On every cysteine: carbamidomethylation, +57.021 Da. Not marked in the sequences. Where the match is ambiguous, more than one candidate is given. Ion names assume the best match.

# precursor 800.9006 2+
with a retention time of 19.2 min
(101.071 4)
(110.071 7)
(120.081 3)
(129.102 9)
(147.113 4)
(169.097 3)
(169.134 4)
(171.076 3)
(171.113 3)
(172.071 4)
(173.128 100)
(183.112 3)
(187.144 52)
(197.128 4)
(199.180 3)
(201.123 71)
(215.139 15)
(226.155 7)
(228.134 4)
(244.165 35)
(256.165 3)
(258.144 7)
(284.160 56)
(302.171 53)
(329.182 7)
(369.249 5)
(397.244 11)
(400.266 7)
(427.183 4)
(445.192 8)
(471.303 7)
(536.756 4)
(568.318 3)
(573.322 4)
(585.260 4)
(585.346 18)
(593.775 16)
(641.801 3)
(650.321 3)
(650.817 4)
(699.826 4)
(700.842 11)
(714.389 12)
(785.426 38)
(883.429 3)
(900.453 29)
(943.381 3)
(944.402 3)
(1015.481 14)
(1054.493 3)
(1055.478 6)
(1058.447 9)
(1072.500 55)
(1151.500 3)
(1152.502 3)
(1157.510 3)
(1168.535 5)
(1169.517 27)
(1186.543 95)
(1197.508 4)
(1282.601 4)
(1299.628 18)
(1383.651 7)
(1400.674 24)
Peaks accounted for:
ion	m/z
y1-18	129.102
y1	147.113
int(NG)	172.071
a2	173.128
b2-18	183.112
int(TI-28)	187.144
int(TI-18)	197.128
b2	201.123
int(TI)	215.139
y2-18	226.155
int(IN)	228.134
y2	244.165
b3-18	284.160
b3	302.171
int(TIN)	329.182
b4-18	397.244
y3	400.266
y4	471.303
y10(2+)	536.756
y11-17(2+)	585.260
y5	585.346
y11(2+)	593.775
y12-17(2+)	641.801
y12(2+)	650.321
y12(2+) isotope	650.817
y13(2+)	700.842
y6	714.389
y7	785.426
y8-17	883.429
y8	900.453
y9	1015.481
y10-18	1054.493
y10-17	1055.478
y10	1072.500
y11-18	1168.535
y11-17	1169.517
y11	1186.543
y12-17	1282.601
y12	1299.628
y13-17	1383.651
y13	1400.674
Call: TVTINGDDAENARPK
ID confidence: confident
PTMs: none
Precursor mass error: +0.9 ppm
Bond coverage: 13 of 14
Order not shown by the fragments: T1-V2

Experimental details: The sample was sourced from Homo sapiens. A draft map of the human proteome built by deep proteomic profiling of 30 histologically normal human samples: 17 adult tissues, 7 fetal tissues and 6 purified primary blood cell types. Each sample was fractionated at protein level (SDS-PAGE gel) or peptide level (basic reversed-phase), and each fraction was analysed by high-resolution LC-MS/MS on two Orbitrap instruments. Recorded for this sample: clinical group: histologically normal; time: adult; material: lung; extract: basic reversed-phase peptide fractionation; method: basic reversed-phase fractionation, LTQ Orbitrap Velos; fraction: 10. These are HCD spectra.